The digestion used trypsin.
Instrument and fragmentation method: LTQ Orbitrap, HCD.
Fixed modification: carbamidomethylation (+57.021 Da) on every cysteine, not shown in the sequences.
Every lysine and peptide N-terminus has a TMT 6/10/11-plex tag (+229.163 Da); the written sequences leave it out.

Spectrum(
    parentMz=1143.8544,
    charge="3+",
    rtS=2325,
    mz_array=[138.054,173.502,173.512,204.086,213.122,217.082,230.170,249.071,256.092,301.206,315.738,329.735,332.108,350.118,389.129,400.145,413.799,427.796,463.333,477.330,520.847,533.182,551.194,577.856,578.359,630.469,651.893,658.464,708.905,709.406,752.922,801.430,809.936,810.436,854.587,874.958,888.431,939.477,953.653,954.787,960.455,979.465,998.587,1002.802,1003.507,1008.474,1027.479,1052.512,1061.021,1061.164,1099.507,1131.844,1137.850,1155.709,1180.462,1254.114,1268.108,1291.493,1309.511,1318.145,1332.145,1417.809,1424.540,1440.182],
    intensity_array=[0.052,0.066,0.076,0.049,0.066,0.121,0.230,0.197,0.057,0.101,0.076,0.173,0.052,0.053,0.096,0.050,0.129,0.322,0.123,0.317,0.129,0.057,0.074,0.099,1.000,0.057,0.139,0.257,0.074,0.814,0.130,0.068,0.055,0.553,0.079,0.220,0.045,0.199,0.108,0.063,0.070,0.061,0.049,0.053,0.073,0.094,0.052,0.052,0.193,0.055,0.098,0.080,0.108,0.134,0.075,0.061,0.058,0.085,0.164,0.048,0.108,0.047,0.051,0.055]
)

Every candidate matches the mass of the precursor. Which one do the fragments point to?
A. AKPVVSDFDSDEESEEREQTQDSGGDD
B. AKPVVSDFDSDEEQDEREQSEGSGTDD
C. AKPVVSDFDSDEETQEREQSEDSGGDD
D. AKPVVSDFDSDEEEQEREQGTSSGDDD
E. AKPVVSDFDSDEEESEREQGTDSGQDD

It is B, AKPVVSDFDSDEEQDEREQSEGSGTDD.

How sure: secure, 99%
Identified fragments: 217.08 -> int. SE, 230.17 -> intact tag, 249.07 -> y2, 301.21 -> b1, 329.74 -> b2²⁺, 332.11 -> y3-H2O, 350.12 -> y3, 389.13 -> y4-H2O, 427.80 -> b4²⁺, 477.33 -> b5²⁺, 520.85 -> b6²⁺, 533.18 -> y6-H2O, 551.19 -> y6, 578.36 -> b7²⁺, 630.47 -> a2, 651.89 -> b8²⁺, 658.46 -> b2, 709.41 -> b9²⁺, 752.92 -> b10²⁺, 801.43 -> b11-H2O²⁺, 810.44 -> b11²⁺, 854.59 -> b4, 874.96 -> b12²⁺, 939.48 -> b13²⁺, 953.65 -> b5, 1003.51 -> b14²⁺, 1052.51 -> b15-NH3²⁺, 1061.02 -> b15²⁺, 1137.85 -> p-H2O³⁺, 1155.71 -> b7, 1180.46 -> y11, 1268.11 -> b18²⁺, 1291.49 -> y12-H2O, 1309.51 -> y12, 1332.15 -> b19²⁺, 1417.81 -> b9, 1424.54 -> y13, 1440.18 -> b21²⁺